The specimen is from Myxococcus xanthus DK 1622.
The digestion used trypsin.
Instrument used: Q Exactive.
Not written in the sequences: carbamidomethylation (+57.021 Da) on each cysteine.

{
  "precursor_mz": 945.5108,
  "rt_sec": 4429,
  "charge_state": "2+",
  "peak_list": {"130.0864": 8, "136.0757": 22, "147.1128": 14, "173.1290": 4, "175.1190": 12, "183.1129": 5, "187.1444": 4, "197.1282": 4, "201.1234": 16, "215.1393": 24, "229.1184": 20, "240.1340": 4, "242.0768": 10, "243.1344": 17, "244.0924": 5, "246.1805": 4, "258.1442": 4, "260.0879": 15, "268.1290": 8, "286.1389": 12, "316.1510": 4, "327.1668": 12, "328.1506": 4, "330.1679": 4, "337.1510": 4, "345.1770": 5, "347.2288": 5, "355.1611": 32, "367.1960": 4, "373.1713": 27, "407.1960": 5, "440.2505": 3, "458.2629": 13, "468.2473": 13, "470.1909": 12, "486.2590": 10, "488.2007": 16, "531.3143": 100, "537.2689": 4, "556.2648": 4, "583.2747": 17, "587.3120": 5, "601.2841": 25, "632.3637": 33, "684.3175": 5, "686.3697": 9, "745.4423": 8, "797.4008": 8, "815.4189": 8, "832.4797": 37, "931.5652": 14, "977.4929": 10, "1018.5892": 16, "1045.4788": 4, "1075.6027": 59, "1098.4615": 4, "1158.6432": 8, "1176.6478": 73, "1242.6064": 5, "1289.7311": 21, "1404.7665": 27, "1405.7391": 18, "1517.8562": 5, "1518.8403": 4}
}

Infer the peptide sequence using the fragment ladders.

The precursor's neutral mass is 1889.007 Da, given m/z 945.5108 and charge 2+.

y ions, from the C-terminus, starting at water plus a proton (19.018):
y1 147.1128: +128.0950 = K
y2 246.1805: +99.0677 = V
y3 347.2288: +101.0483 = T
y5 531.3143: +184.0855 = a gap, perhaps P + S
y6 632.3637: +101.0494 = T
y7 745.4423: +113.0786 = L/I
y8 832.4797: +87.0374 = S
y10 1018.5892: +186.1095 = a gap, perhaps S + V
y11 1075.6027: +57.0135 = G
y12 1176.6478: +101.0451 = T
y13 1289.7311: +113.0833 = L/I
y14 1404.7665: +115.0354 = D
y15 1517.8562: +113.0897 = L/I
What is left from the last y ion to MH+: 372.16 = a mass that would fit W + W

b ladder, starting at 1.007 for a proton, read from the N-terminus:
b2 229.1184: +228.1111 = a gap, perhaps D + L/I, or E + V, or M + P
b3 286.1389: +57.0205 = G
b4 373.1713: +87.0324 = S
b5 486.2590: +113.0877 = L/I
b6 601.2841: +115.0251 = D
b8 815.4189: +214.1348 = a gap, perhaps L/I + T

These singly charged ions give only part of the sequence: <gap 228.1111>GSLDLTG<gap 186.1095>SLT<gap 184.0855>TVK. Read L as L or I.

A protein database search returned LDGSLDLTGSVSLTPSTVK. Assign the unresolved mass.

LD weighs 228.111, for the gap of 228.1111.
SV weighs 186.100, for the gap of 186.1095.
PS weighs 184.085, for the gap of 184.0855.
Total: 1888.999 Da calculated, 1889.007 Da from the precursor.

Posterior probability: 99%
Assigned peaks:
* 130.09 = y1-NH3
* 147.11 = y1
* 187.14 = LT-CO internal
* 197.13 = LT-H2O internal
* 201.12 = a2
* 215.14 = LT internal
* 229.12 = b2
* 242.08 = DGS-H2O internal
* 246.18 = y2
* 258.14 = a3
* 260.09 = DGS internal
* 268.13 = b3-H2O
* 286.14 = b3
* 316.15 = SLD internal
* 330.17 = DLT internal
* 345.18 = a4
* 347.23 = y3
* 355.16 = b4-H2O
* 373.17 = b4
* 458.26 = a5
* 468.25 = b5-H2O
* 486.26 = b5
* 531.31 = y5
* 583.27 = b6-H2O
* 601.28 = b6
* 632.36 = y6
* 745.44 = y7
* 797.40 = b8-H2O
* 815.42 = b8
* 832.48 = y8
* 1018.59 = y10
* 1075.60 = y11
* 1158.64 = y12-H2O
* 1176.65 = y12
* 1289.73 = y13
* 1404.77 = y14
* 1517.86 = y15